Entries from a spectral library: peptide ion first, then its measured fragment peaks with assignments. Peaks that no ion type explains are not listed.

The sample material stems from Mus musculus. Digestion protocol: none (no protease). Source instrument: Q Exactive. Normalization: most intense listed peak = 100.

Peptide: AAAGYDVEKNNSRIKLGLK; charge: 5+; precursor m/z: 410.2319
101.071 4 AG-28 internal
102.055 2 E immonium
115.087 46 a(2)
129.066 7 AG internal
129.102 30 y(1)-18
130.086 7 y(1)-17
136.075 36 Y immonium
143.081 25 b(2)
147.112 10 y(1)
187.107 11 DV-28 internal
193.096 34 GY-28 internal
215.102 3 DV internal
221.091 8 GY internal
251.102 2 YD-28 internal
260.196 2 y(2)
279.096 6 YD internal
317.217 5 y(3)
336.118 12 GYD internal
430.301 4 y(4)
612.010 3 y(16)(3+)
1028.649 2 y(9)
1124.688 8 y(10)-18
1142.696 17 y(10)
1270.789 30 y(11)
1381.822 22 y(12)-18
1399.831 48 y(12)
1480.881 8 y(13)-18
1498.899 43 y(13)
1595.905 20 y(14)-18
1613.926 94 y(14)
1758.986 8 y(15)-18
1776.987 38 y(15)
1815.992 19 y(16)-18
1834.013 100 y(16)
1887.032 5 y(17)-18
1905.042 12 y(17)
P(correct): 0.99

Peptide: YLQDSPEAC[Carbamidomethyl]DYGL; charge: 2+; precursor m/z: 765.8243
102.055 6 E immonium
132.102 22 y(1)
133.043 10 C(cam) immonium
136.075 100 Y immonium
171.112 6 y(2)-18
189.123 37 y(2)
249.159 18 a(2)
277.154 11 b(2)
298.139 13 PEA internal
313.114 5 QDS-18 internal
331.124 8 QDS internal
336.118 5 DYG internal
347.101 12 AC[Carbamidomethyl]D internal
352.185 10 y(3)
357.175 5 LQD internal
405.213 7 b(3)
439.127 10 C[Carbamidomethyl]DY internal
496.149 3 C[Carbamidomethyl]DYG internal
520.238 6 b(4)
573.196 33 PEAC[Carbamidomethyl]D internal
607.270 13 b(5)
627.238 5 y(5)
736.253 4 PEAC[Carbamidomethyl]DY internal
833.364 8 b(7)
904.405 7 b(8)
924.371 12 y(8)
1179.454 10 b(10)
P(correct): 0.99

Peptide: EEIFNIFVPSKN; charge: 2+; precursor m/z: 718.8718
102.055 9 a(1)
120.081 38 F immonium
133.060 3 y(1)
157.097 3 PS-28 internal
185.092 6 PS internal
200.139 4 NI-28 internal
216.134 12 SK internal
228.134 4 NI internal
231.097 12 a(2)
241.081 11 b(2)-18
259.092 32 b(2)
261.156 20 y(2)
262.118 12 FN internal
295.177 3 PSK-18 internal
313.187 34 PSK internal
330.181 3 y(3)-18
348.188 8 y(3)
354.165 11 b(3)-18
372.176 10 b(3)
375.203 19 IFN internal
412.256 3 VPSK internal
427.230 4 y(4)-18
428.212 9 y(4)-17
445.241 100 y(4)
501.235 6 b(4)-18
522.271 3 FNIF internal
544.309 16 y(5)
615.274 5 b(5)-18
616.262 5 b(5)-17
633.285 4 b(5)
691.378 13 y(6)
728.361 17 b(6)-18
746.370 4 b(6)
804.465 5 y(7)
918.504 10 y(8)
1065.568 11 y(9)
1178.660 3 y(10)
P(correct): 0.99

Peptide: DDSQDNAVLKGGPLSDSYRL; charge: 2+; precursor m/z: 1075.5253
136.075 1 Y immonium
538.297 7 y(4)
653.324 1 y(5)
729.229 2 b(7)-17
740.359 2 y(6)
746.256 5 b(7)
828.301 2 b(8)-17
845.325 2 b(8)
950.490 2 y(8)
1007.512 5 y(9)
1064.534 20 y(10)
1192.627 11 y(11)
1305.715 12 y(12)
1404.773 4 y(13)
1475.818 2 y(14)
1589.872 8 y(15)
1612.736 2 b(16)
1704.887 2 y(16)
1919.974 12 y(18)
2018.926 3 b(19)
2035.004 4 y(19)
2150.029 100 p
P(correct): 0.99